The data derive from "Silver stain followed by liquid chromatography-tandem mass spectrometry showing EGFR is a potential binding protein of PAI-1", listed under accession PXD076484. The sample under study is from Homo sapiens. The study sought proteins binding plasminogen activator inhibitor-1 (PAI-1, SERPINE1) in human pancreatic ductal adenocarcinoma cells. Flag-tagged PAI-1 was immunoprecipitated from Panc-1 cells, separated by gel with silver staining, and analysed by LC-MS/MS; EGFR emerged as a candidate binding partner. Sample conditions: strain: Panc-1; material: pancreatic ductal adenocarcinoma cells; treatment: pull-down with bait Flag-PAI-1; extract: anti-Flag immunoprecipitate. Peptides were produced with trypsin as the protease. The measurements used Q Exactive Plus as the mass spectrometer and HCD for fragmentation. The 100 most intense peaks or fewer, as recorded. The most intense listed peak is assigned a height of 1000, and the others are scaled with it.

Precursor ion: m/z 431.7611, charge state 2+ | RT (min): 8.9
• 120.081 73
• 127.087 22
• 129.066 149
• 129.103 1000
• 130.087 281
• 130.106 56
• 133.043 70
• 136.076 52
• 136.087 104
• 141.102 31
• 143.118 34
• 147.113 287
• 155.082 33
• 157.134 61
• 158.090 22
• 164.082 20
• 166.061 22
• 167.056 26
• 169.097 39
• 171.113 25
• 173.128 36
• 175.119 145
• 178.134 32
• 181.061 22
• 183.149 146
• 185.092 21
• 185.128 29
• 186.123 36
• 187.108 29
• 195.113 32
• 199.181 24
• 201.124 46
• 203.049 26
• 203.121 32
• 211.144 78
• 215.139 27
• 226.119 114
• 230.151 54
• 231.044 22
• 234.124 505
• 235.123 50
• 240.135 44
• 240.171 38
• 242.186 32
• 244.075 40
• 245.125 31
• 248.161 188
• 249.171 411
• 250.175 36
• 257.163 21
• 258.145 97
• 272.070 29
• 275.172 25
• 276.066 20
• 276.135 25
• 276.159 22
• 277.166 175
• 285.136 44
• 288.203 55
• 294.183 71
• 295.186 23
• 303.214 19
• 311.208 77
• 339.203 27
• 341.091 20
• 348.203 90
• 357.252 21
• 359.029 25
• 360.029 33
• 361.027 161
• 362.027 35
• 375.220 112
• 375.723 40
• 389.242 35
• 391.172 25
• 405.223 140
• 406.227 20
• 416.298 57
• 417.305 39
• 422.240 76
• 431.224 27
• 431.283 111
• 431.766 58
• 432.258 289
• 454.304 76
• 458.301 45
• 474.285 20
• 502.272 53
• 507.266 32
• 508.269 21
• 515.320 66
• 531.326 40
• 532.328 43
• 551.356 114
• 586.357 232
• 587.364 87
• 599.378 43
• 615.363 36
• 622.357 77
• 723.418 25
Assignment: [Delta:H(2)C(2)]-IHAGPITK
Posterior probability: 0.90
Measured neutral mass: 861.508 Da
Labelled peaks: [(147.113, "y1"), (248.161, "y2"), (458.301, "y4"), (515.320, "y5"), (586.357, "y6"), (723.418, "y7"), (277.166, "b2"), (348.203, "b3"), (405.223, "b4"), (615.363, "b6"), (129.103, "y1-H2O"), (130.087, "y1-NH3"), (230.151, "y2-H2O"), (249.171, "a2"), (587.364, "a6"), (226.119, "int AGP"), (339.203, "int AGPI"), (130.106, "y1-H2O 13C"), (250.175, "a2 13C"), (406.227, "b4 13C")]